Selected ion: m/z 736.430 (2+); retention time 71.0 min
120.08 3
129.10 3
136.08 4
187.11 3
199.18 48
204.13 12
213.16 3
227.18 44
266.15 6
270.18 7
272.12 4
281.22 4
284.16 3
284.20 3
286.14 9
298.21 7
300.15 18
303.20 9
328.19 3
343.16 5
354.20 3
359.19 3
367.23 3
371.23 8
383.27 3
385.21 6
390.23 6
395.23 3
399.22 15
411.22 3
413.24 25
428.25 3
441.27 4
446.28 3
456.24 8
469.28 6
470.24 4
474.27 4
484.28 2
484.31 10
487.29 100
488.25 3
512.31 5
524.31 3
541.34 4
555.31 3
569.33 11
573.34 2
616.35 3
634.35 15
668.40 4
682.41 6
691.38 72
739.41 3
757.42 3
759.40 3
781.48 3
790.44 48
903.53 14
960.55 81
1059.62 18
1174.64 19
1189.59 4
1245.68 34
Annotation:
ion	m/z
y2+ +GK	204.13
y3+ +V	303.20
y4+ +S	390.23
y5+ +P	487.29
y6+ +F	634.35
y7+ +G	691.38
y8+ +V	790.44
y9+ +L	903.53
y10+ +G	960.55
y11+ +V	1059.62
y12+ +D	1174.64
y13+ +A	1245.68
b2+ +LL	227.18
b3+ +A	298.21
b4+ +D	413.24
b5+ +V	512.31
b6+ +G	569.33
b7+ +L	682.41
b8+ +V	781.48
y1-H2O+	129.10
y2-NH3+	187.11
y5-H2O+	469.28
y6-H2O+	616.35
b4-H2O+	395.23
a2+	199.18
a5+	484.31
a6+	541.34
int. LV	213.16
int. PSV-H2O	266.15
int. VGL	270.18
int. DVG	272.12
int. PSV	284.16
int. ADV	286.14
int. LAD	300.15
int. ADVG	343.16
int. DVGL	385.21
int. LADV	399.22
imm. F	120.08
Top candidate: LLADVGLVGFPSVGK
Probability correct: 99%
Molecular formula: C69H114N16O19 | Calculated mass: 1470.8446 Da | Share of listed intensity explained: 88% | Backbone bonds with an ion: 12 of 14 | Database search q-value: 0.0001 | Protein: GTPase Obg (obg, Q99TK9) | Position in protein: 157-171 | Taxon: Staphylococcus aureus | Order taken from the database: G14-K15

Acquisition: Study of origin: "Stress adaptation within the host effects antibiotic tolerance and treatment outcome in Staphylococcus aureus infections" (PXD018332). Biological source: Staphylococcus aureus. The study asks how host-mediated stress (acidic pH, neutrophils, murine abscesses) and antibiotic treatment promote antibiotic-tolerant persisters in Staphylococcus aureus. Proteomics of insoluble protein fractions was used to link protein aggregation with dormancy and regrowth. Experimental condition: extract: insoluble protein fraction, trypsin digest. Digestion protease: trypsin. The mass spectrometer used for acquisition was Q Exactive.